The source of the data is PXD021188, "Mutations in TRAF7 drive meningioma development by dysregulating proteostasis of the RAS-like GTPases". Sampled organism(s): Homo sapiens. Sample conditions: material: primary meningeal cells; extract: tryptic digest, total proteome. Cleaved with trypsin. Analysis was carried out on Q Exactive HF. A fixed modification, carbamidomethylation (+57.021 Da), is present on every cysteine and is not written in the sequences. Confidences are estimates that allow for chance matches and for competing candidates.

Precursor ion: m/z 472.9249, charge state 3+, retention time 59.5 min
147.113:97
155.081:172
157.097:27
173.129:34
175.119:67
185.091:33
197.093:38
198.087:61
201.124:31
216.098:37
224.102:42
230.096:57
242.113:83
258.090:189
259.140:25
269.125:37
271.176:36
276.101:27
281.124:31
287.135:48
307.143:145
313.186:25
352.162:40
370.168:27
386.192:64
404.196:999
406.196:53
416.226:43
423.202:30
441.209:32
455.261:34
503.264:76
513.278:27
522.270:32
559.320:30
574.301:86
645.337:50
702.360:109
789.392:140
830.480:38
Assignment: ERQVATAVQWTK
Estimated confidence: 0.60
Alternatives: something else 0.40
Precursor neutral mass: 1415.753 Da
What each peak is: y1 (147.113) | b2-NH3 (269.125) | y3-H2O (416.226) | b4 (513.278)